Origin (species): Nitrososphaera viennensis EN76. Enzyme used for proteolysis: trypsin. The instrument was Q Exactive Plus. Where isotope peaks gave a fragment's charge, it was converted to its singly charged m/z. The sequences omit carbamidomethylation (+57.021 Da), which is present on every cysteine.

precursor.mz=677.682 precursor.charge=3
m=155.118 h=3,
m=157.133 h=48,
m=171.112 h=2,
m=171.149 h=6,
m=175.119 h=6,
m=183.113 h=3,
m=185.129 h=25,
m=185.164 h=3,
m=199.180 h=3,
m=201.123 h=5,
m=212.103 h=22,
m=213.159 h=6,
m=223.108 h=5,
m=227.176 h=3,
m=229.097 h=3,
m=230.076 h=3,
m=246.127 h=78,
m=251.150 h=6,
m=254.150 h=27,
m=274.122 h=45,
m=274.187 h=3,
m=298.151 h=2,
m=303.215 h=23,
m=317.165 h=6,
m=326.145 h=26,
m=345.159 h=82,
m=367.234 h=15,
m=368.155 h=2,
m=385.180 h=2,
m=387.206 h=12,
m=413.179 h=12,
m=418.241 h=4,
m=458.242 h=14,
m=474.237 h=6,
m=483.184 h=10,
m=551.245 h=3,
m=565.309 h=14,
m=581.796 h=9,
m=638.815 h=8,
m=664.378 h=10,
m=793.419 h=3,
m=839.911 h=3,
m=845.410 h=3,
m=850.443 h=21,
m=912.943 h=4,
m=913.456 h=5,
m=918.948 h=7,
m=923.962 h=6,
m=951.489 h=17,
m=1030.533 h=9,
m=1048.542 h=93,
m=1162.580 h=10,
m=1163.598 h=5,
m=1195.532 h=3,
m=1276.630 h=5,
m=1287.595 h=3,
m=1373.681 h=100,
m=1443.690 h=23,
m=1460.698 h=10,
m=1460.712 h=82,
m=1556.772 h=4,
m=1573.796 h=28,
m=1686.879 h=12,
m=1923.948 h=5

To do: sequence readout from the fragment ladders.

At charge 3+, a precursor m/z of 677.682 gives a neutral mass of 2030.024 Da.

The y series is read from the C-terminus and starts from water plus a proton (19.018):
y2 303.215: +284.197 = perhaps K + R (order unknown)
y3 418.241: +115.026 = D
y4 565.309: +147.068 = F
y5 664.378: +99.069 = V
y6 793.419: +129.041 = E
y7 850.443: +57.024 = G
y8 951.489: +101.046 = T
y9 1048.542: +97.053 = P
y10 1162.580: +114.038 = N
y11 1276.630: +114.050 = N
y12 1373.681: +97.051 = P
y13 1460.712: +87.031 = S
y14 1573.796: +113.084 = L/I
y15 1686.879: +113.083 = L/I
From: last y ion; to: whole peptide (MH+); difference: 344.15 = unidentified residues

Start at 1.007 (a proton) and follow the b series from the N-terminus:
b2 185.129: +184.122 = perhaps A + L/I (order unknown)
b3 345.159: +160.030 = C(+57.02)
b4 458.242: +113.083 = L/I

From these steps alone: {184.122}CLLSPNNPTGEVFD{284.197}. Leu and Ile weigh the same, so both are written L.

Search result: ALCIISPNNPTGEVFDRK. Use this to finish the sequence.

184.122 = AL (calculated 184.121)
284.197 = RK (calculated 284.196)
Calculated mass 2030.026 Da; observed 2030.024 Da.

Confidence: 0.99
Ions assigned: 157.133 = a2; 183.113 = int(IS-H2O); 185.129 = b2; 199.180 = int(II-CO); 201.123 = int(IS); 212.103 = int(PN); 227.176 = int(II); 246.127 = int(LC-CO); 274.122 = int(LC); 303.215 = y2; 317.165 = a3; 326.145 = int(PNN); 345.159 = b3; 387.206 = int(LCI); 413.179 = int(SPNN); 418.241 = y3; 458.242 = b4; 474.237 = int(CIIS); 565.309 = y4; 581.796 = y10++; 638.815 = y11++; 664.378 = y5; 793.419 = y6; 850.443 = y7; 923.962 = y16++; 951.489 = y8; 1030.533 = y9-H2O; 1048.542 = y9; 1162.580 = y10; 1276.630 = y11; 1373.681 = y12; 1443.690 = y13-NH3; 1460.712 = y13; 1556.772 = y14-NH3; 1573.796 = y14; 1686.879 = y15